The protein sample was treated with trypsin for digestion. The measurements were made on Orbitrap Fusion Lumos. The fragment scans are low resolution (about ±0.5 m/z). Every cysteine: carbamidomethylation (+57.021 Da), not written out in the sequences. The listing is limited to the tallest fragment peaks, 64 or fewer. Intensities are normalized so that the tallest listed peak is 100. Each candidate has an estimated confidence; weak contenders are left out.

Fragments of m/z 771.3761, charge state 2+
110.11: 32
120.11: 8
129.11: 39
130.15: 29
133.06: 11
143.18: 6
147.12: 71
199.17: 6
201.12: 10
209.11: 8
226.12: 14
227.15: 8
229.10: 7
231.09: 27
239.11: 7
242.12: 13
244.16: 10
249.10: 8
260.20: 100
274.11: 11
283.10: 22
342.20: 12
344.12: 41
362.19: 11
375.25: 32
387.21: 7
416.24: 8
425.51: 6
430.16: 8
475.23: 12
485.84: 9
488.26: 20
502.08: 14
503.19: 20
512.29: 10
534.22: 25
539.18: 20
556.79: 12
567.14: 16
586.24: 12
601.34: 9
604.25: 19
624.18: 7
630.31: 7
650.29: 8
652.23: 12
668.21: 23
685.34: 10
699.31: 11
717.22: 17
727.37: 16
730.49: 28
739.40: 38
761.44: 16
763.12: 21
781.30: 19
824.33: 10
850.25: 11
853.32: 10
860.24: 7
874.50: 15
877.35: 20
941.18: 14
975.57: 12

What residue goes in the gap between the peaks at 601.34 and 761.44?
The two peaks differ by 160.10; this matches cysteine (C) with carbamidomethylation, residue mass 160.03.

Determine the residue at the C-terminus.
Lysine (K)

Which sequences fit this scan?
1. (pyro)-QNGM(ox)HTLCLLDIK - 0.99

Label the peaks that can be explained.
147.12: y1, 260.20: y2, 375.25: y3, 488.26: y4, 601.34: y5, 761.44: y6, 874.50: y7, 975.57: y8, 556.79: y9(2+), 630.31: y10(2+), 226.12: b2, 283.10: b3, 430.16: b4, 567.14: b5, 668.21: b6, 781.30: b7, 129.11: y1-H2O, 242.12: y2-H2O, 209.11: b2-NH3, 539.18: a5, 110.11: immonium H

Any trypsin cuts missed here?
No missed cleavages.

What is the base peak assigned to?
At m/z 260.20: y2, corresponding to the last 2 residues (IK), charge 1+.